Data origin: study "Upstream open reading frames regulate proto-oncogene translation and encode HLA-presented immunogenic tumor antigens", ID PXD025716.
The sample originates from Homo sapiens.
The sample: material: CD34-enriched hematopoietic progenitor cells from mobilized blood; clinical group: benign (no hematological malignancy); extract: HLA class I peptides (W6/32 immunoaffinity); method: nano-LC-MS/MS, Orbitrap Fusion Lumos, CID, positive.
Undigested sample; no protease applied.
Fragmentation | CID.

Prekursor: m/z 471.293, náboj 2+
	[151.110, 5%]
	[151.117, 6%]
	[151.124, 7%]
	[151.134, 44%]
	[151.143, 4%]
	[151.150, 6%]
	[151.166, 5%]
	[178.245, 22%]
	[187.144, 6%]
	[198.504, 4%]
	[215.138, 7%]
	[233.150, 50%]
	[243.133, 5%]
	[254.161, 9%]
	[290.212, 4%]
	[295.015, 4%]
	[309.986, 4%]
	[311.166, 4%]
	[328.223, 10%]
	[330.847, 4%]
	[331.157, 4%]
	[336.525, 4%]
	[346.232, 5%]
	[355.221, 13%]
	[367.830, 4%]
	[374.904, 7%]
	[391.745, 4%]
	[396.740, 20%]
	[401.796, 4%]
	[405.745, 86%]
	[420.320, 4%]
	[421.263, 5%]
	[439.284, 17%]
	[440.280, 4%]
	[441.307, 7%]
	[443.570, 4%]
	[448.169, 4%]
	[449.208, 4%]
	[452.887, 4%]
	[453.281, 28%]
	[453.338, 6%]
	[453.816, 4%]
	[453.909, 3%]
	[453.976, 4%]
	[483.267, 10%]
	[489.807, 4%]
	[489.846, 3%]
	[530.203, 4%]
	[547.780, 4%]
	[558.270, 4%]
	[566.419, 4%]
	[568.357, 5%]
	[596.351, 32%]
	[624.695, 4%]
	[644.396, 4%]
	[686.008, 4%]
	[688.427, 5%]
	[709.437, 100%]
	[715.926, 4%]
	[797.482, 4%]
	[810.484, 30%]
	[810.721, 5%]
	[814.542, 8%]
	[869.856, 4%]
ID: RPTQLLTL
Est. probability: 0.70
Other candidates: RAASPIITL (0.25)
Explained peaks, assuming the first: 233.150 y2 | 346.232 y3 | 688.427 y6 | 254.161 b2 | 483.267 b4 | 596.351 b5 | 709.437 b6 | 355.221 b6^2 | 810.484 b7 | 405.745 b7^2 | 215.138 y2-H2O | 328.223 y3-H2O | 441.307 y4-H2O | 396.740 b7-H2O^2 | 568.357 a5